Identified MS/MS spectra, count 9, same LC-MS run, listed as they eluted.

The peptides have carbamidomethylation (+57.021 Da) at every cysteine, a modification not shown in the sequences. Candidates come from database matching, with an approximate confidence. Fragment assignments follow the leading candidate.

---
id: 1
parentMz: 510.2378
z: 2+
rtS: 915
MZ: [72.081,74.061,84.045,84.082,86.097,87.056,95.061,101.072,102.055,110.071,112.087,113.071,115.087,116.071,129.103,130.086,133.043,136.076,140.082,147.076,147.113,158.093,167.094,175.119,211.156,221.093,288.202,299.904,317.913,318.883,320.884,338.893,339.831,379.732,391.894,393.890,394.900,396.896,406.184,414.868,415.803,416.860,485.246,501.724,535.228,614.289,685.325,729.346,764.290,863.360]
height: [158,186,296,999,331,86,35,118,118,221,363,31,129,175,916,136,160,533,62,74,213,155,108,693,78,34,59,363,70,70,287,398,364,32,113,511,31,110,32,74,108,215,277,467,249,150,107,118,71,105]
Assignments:
175.119: y1 +R
406.184: y3 +AC
535.228: y4 +E
764.290: y6 +ND
863.360: y7 +V
485.246: b4
614.289: b5 +E
685.325: b6 +A
158.093: y1-17
501.724: prec-17^2
72.081: immonium V
84.045: immonium E-18
87.056: immonium N
102.055: immonium E
112.087: immonium R-17
133.043: immonium C(cam)
ID: RVNDEACR
Confidence: secure, 99%
Theoretical neutral mass: 1018.4614 Da | Explained intensity: 32%

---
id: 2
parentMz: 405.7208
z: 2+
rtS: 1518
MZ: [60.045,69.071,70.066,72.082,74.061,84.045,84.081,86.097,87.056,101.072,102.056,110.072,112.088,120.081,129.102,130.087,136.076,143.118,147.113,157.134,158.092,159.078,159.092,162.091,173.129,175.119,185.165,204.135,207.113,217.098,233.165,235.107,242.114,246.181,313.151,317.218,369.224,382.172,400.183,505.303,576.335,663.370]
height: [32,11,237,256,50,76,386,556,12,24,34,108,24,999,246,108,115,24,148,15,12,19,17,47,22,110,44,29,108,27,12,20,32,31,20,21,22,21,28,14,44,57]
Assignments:
147.113: y1 +K
246.181: y2 +V
317.218: y3 +A
505.303: y5 +ST
576.335: y6 +A
663.370: y7 +S
235.107: b2 +FS
129.102: y1-18
130.087: y1-17
217.098: b2-18
207.113: a2
60.045: immonium S
72.082: immonium V
74.061: immonium T
84.081: immonium K-17
120.081: immonium F
ID: FSASTAVK
Confidence: secure, 99%
Theoretical neutral mass: 809.4283 Da | Explained intensity: 60%

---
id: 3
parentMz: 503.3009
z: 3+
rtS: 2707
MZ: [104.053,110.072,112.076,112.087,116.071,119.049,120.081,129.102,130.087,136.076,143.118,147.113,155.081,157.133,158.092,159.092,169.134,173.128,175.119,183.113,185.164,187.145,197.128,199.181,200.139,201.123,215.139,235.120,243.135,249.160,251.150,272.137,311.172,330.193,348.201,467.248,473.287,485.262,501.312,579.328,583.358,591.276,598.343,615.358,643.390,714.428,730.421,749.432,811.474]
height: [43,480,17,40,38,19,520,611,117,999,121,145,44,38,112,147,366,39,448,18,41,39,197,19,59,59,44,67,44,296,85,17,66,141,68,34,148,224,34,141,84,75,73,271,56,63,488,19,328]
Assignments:
175.119: y1 +R
501.312: y4 +VIN
615.358: y5 +N
714.428: y6 +V
811.474: y7 +P
235.120: b2 +HP
348.201: b3 +L
485.262: b4 +H
243.135: b4^2
598.343: b5 +L
158.092: y1-17
272.137: y2-17
330.193: b3-18
467.248: b4-18
311.172: internal PVN
110.072: immonium H
112.087: immonium R-17
ID: HPLHLVPVNVINR
Confidence: secure, 99%
Theoretical neutral mass: 1506.8783 Da | Explained intensity: 33%

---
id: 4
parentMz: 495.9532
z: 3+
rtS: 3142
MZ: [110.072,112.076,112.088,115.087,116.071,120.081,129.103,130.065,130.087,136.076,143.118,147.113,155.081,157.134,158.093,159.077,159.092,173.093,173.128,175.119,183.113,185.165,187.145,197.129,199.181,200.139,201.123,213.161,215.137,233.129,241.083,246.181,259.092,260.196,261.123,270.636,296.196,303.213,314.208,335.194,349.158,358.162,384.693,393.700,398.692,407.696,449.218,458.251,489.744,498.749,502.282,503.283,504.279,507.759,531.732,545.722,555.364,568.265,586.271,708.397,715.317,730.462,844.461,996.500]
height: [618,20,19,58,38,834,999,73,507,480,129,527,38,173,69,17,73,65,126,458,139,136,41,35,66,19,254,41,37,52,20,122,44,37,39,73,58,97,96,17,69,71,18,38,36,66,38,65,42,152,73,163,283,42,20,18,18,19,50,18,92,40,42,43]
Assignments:
147.113: y1 +K
246.181: y2 +V
449.218: b3 +EYR
586.271: b4 +H
715.317: b5 +E
358.162: b5^2
407.696: b6^2 +V
507.759: b8^2 +LS
129.103: y1-18
130.087: y1-17
568.265: b4-18
349.158: b5-18^2
398.692: b6-18^2
996.500: b8-18
498.749: b8-18^2
296.196: internal LSL-18
314.208: internal LSL
110.072: immonium H
112.088: immonium R-17
136.076: immonium Y
ID: EYRHEVLSLLVK
Confidence: secure, 99%
Theoretical neutral mass: 1484.8351 Da | Explained intensity: 50%

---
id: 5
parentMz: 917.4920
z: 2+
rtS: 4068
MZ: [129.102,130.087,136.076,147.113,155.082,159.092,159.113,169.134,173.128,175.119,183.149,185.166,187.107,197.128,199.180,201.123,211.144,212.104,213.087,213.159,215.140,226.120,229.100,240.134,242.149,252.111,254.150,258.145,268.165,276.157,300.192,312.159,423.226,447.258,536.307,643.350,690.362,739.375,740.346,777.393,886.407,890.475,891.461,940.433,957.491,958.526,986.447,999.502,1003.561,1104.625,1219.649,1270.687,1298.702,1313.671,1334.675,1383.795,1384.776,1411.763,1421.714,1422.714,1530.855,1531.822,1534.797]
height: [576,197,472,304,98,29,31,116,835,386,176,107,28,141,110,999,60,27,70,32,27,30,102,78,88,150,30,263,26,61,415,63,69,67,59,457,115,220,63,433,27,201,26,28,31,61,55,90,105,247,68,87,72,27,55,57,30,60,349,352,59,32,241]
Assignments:
147.113: y1 +K
276.157: y2 +E
423.226: y3 +F
536.307: y4 +L
1104.625: y9
1219.649: y10 +D
1334.675: y11 +D
1421.714: y12 +S
1534.797: y13 +I
201.123: b2 +SL
300.192: b3 +V
957.491: b9
1411.763: b13
129.102: y1-18
130.087: y1-17
258.145: y2-18
173.128: a2
185.166: internal LV-28
213.159: internal LV
229.100: internal PM
1422.714: y12 M+1
ID: SLVISDDARPMILFEK
Confidence: secure, 99%
Theoretical neutral mass: 1832.9706 Da | Explained intensity: 54%

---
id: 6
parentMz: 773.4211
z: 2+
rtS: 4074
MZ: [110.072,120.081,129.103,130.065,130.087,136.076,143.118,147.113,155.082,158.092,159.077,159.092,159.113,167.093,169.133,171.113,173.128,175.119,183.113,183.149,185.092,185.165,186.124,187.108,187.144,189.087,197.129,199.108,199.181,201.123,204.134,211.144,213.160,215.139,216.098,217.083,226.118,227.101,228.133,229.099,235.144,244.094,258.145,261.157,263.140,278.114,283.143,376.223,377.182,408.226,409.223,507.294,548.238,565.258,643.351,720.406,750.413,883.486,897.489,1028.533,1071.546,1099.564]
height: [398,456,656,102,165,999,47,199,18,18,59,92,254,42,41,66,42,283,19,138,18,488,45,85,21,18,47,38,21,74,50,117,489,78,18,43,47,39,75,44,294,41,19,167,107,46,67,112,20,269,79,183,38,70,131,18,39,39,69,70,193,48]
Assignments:
147.113: y1 +K
204.134: y2 +G
261.157: y3 +G
408.226: y4 +F
507.294: y5 +V
720.406: y7 +NV
1071.546: y10 +STY
213.160: b2 +IV
376.223: b3 +Y
129.103: y1-18
130.087: y1-17
186.124: y2-18
187.108: y2-17
185.165: a2
189.087: internal ST
235.144: internal VY-28
263.140: internal VY
278.114: internal YN
377.182: internal YNV
120.081: immonium F
136.076: immonium Y
ID: IVYVSTYNVVFGGK
Confidence: secure, 99%
Theoretical neutral mass: 1544.8239 Da | Explained intensity: 63%

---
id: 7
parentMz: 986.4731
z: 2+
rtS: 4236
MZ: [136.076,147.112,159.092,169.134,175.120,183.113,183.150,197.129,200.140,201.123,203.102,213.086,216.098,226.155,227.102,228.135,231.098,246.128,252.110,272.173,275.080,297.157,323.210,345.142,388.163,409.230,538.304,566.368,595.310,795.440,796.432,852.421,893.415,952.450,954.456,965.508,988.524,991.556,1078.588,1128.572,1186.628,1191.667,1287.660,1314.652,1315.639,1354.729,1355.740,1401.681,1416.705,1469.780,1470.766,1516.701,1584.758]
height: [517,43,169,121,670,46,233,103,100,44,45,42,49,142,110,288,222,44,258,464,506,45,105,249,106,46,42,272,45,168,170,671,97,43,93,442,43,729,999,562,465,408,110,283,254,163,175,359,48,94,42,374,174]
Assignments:
175.120: y1 +R
272.173: y2 +P
409.230: y3 +H
595.310: y4 +W
795.440: y6 +SI
991.556: y8 +PV
1078.588: y9 +S
1191.667: y10 +I
1354.729: y11 +Y
1469.780: y12 +D
1584.758: y13 +D
275.080: b2 +NC
388.163: b3 +L
169.134: internal PV-28
183.113: internal IS-18
197.129: internal PV
201.123: internal IS
136.076: immonium Y
159.092: immonium W
1355.740: y11 M+1
ID: NCLDDYISPVSIWHPR
Confidence: secure, 99%
Theoretical neutral mass: 1970.9309 Da | Explained intensity: 48%

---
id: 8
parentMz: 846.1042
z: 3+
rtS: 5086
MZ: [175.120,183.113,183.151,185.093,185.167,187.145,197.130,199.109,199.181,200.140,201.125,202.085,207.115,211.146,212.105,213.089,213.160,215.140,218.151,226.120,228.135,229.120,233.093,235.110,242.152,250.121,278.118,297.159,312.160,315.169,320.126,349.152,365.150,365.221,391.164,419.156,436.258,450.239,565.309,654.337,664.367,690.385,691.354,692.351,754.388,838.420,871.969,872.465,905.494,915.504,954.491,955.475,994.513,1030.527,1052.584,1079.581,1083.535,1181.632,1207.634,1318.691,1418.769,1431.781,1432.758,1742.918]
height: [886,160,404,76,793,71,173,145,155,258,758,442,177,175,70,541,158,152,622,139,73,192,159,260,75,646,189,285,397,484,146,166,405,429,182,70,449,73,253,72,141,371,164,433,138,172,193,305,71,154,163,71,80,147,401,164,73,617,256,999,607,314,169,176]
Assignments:
218.151: y2 +AK
365.221: y3 +F
183.113: y3^2
436.258: y4 +A
565.309: y5 +E
664.367: y6 +V
1052.584: y9 +FLQ
1181.632: y10 +E
1318.691: y11 +H
1431.781: y12 +L
1742.918: y15 +PDV
871.969: y15^2
994.513: y18^2 +ASS
201.125: b2 +LS
315.169: b3 +N
200.140: y2-18
297.159: b3-18
312.160: internal PDV
349.152: internal NYA
365.150: internal SNY
872.465: y15^2 M+1
ID: LSNYAASSPDVLHEFLQVEAFAK
Confidence: probable, 90%
Theoretical neutral mass: 2535.2646 Da | Explained intensity: 44%

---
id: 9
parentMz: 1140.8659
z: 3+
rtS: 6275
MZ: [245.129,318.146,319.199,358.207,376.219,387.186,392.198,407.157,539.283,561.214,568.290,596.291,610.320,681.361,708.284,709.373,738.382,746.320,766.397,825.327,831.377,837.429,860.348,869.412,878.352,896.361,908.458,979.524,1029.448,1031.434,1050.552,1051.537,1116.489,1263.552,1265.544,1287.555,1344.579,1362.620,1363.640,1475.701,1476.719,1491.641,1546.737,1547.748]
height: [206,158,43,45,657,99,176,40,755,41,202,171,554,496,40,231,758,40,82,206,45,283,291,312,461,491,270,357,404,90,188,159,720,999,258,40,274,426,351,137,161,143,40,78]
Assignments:
319.199: y3 +TAK
376.219: y4 +G
539.283: y5 +Y
610.320: y6 +A
681.361: y7 +A
738.382: y8 +G
869.412: y9 +M
1029.448: y10 +C
1116.489: y11 +S
1263.552: y12 +F
1362.620: y13 +V
1475.701: y14 +L
1546.737: y15 +A
825.327: b8
896.361: b9 +A
1287.555: b12 +PFF
1344.579: b13 +G
1491.641: b14 +F
358.207: y4-18
318.146: b3-18
878.352: b9-18
245.129: internal PF
392.198: internal PFF
407.157: internal FSGD
596.291: internal PFFGF
709.373: internal PFFGFL
ID: STFSGDETAPFFGFLGAAAALVFSCMGAAYGTAK
Confidence: secure, 99%
Theoretical neutral mass: 3419.5843 Da | Explained intensity: 75%

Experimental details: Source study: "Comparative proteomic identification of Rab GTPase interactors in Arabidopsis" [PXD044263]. Sampled organism(s): Arabidopsis thaliana. Sample conditions: strain: Col-0; material: roots; treatment: naphthyl acetic acid; dose: 5 µM; time: 3 days after treatment (17 days growth); medium: 0.3x Murashige and Skoog, 1% sucrose, liquid; extract: anti-GFP co-immunoprecipitation of crosslinked microsomes. The protease here was trypsin. Spectra from Q Exactive.